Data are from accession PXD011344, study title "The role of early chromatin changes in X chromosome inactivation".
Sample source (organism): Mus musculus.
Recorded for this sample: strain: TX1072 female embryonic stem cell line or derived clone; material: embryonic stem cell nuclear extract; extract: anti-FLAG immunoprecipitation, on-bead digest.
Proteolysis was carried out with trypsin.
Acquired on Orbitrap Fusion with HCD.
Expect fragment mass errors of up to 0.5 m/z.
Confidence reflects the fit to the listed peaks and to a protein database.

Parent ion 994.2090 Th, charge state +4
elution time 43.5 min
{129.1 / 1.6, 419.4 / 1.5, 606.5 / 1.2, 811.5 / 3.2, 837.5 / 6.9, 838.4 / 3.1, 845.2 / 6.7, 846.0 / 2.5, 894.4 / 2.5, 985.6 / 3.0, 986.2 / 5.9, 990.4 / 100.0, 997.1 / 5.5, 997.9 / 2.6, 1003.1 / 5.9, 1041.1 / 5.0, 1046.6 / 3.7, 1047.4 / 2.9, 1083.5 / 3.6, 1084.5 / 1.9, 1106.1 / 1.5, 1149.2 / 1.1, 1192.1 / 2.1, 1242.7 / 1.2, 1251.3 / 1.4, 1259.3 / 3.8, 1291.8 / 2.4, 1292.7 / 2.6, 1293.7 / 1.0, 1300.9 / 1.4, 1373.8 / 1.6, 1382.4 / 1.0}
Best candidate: QASDKEERPSQGDDSENSRLAAEVYKDMPETSFTR
Assignment confidence: 90%
Competing matches: none in contention
Modified residues: none
Calculated monoisotopic mass: 3972.8032 Da
Precursor mass error: +0.9 ppm
Intensity explained: 18%
Bonds covered: 5 of 34
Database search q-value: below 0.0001
Protein: Afadin (Afdn, Q9QZQ1)
Position in protein: 179-213
Taxon: Mus musculus
Stretches of unproven order: Q1-A2, S3-D14, S15-K26, P29-R35
Fragment assignments:
ion	m/z
y(21) 3+	811.5
y(7)	837.5
y(7) M+1	838.4
b(27) 3+	1003.1
b(28) 3+	1046.6
y(9)	1083.5
y(9) M+1	1084.5
y(33) 3+	1259.3
b(24)-H2O 2+	1291.8